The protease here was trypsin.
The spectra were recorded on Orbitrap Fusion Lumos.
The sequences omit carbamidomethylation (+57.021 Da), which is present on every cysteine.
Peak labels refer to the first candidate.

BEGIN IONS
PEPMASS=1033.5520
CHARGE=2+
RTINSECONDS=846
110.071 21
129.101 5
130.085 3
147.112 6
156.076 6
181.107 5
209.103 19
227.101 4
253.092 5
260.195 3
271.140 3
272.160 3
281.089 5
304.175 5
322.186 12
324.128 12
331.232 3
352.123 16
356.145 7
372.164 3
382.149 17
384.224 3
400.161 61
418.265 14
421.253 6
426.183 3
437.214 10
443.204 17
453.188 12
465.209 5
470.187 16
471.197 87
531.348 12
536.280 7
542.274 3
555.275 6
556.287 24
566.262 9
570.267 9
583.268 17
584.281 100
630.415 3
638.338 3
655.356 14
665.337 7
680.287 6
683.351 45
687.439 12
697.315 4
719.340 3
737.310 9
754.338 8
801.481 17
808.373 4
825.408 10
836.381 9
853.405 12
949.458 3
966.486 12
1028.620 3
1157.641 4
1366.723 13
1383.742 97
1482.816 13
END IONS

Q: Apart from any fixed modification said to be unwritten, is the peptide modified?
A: Nope.

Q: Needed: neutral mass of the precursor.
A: 2065.089 Da [(m/z − 1.00728) × 2].

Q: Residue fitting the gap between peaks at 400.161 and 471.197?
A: Delta = 71.036; match: alanine (A) (residue mass 71.037).

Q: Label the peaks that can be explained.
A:
ion	m/z
immonium H	110.07
y1-H2O	129.10
y1-NH3	130.09
y1	147.11
internal-HA-CO	181.11
internal-HA	209.10
internal-PE	227.10
internal-DH	253.09
y2	260.20
internal-NGV	271.14
internal-ISA	272.16
internal-HAL	322.19
internal-DHA	324.13
y3	331.23
internal-PEE	356.15
a3	372.16
b3-H2O	382.15
internal-INGV	384.22
b3	400.16
y4	418.27
internal-HALV	421.25
internal-DHAL	437.21
a4	443.20
b4-H2O	453.19
internal-PEEN	470.19
b4	471.20
y5	531.35
a5	556.29
internal-PEENI	583.27
b5	584.28
y6	630.42
a6	655.36
b6-H2O	665.34
b6	683.35
y7	687.44
internal-PEENIN	697.32
y8	801.48
y11	1157.64
y13-NH3	1366.72
y13	1383.74
y14	1482.82

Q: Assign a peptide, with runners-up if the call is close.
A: FDHALVPEENINGVISALK
Confidence: 0.99

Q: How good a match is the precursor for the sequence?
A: The m/z should be 1033.5495 in theory, so the error is +2.4 ppm.

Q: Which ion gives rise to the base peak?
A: The peak at m/z 584.281 is assigned to b5, which represents the first 5 residues (FDHAL), charge 1+.

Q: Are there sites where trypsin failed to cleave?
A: None were missed.

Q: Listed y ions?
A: y1, y2, y3, y4, y5, y6, y7, y8, y11, y13 and y14.